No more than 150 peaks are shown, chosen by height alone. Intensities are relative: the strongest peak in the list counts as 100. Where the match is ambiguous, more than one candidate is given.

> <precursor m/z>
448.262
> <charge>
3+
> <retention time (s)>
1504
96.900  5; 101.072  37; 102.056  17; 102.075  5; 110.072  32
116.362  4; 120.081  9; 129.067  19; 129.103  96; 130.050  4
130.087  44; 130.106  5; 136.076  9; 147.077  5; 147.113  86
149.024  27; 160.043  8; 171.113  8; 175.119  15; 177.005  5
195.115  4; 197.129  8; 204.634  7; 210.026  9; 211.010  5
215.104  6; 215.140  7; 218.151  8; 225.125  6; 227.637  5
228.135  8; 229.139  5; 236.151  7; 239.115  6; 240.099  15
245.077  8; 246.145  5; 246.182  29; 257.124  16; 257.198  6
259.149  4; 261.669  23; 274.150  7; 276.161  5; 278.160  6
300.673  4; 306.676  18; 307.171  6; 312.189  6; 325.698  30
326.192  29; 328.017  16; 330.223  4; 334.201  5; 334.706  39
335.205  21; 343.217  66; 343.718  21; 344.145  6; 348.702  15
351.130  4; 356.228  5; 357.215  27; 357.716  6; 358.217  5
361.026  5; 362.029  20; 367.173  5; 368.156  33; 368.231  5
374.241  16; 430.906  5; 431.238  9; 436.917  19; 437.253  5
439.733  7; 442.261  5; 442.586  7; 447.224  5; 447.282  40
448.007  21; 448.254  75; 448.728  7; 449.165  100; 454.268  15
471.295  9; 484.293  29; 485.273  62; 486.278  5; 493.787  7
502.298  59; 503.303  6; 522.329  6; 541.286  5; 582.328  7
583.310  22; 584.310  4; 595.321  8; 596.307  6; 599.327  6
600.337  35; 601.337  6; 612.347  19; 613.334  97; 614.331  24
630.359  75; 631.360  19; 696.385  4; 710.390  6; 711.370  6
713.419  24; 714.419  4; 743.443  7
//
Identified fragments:
| m/z | ion |
|---|---|
| 147.113 | y(1) |
| 246.182 | y(2) |
| 374.241 | y(3) |
| 502.298 | y(4) |
| 630.359 | y(5) |
| 743.443 | y(6) |
| 257.198 | b(2) |
| 129.103 | b(2)²⁺ |
| 471.295 | b(4) |
| 236.151 | b(4)²⁺ |
| 600.337 | b(5) |
| 300.673 | b(5)²⁺ |
| 713.419 | b(6) |
| 357.215 | b(6)²⁺ |
| 485.273 | b(8)²⁺ |
| 130.087 | y(1)-NH3 |
| 356.228 | y(3)-H2O |
| 613.334 | y(5)-NH3 |
| 307.171 | y(5)-NH3²⁺ |
| 599.327 | y(10)-NH3²⁺ |
| 454.268 | b(4)-NH3 |
| 227.637 | b(4)-NH3²⁺ |
| 582.328 | b(5)-H2O |
| 583.310 | b(5)-NH3 |
| 348.702 | b(6)-NH3²⁺ |
| 442.261 | precursor-H2O³⁺ |
| 442.586 | precursor-NH3³⁺ |
| 215.104 | internal-VD |
| 228.135 | internal-QV |
| 245.077 | internal-DE |
| 257.124 | internal-QQ |
| 344.145 | internal-VDE |
| 101.072 | imm Q |
| 102.056 | imm E |
| 102.075 | imm Q+i |
| 357.716 | b(6)²⁺+i |
| 358.217 | b(6)²⁺+2i |
| 503.303 | y(4)+i |
| 584.310 | b(5)-NH3+i |
| 601.337 | b(5)+i |
| 631.360 | y(5)+i |
| 714.419 | b(6)+i |
Interpretation: KKVDELQQQVK, confident, 99%
Elemental formula: C58H103N17O19; Protein: Golgin subfamily A member 5 (Golga5, Q9QYE6); Protein positions: 403-413; Neutral mass: 1341.764 Da; Stretches of unproven order: V3-D4

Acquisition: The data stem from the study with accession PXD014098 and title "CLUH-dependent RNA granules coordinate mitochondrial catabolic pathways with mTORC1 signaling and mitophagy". The sample material stems from Mus musculus. Experimental condition: material: primary hepatocytes; genotype: liver-specific Cluh knockout. Proteolytic enzyme: trypsin. The peptide ions were fragmented by HCD; the mass spectrometer was Q Exactive.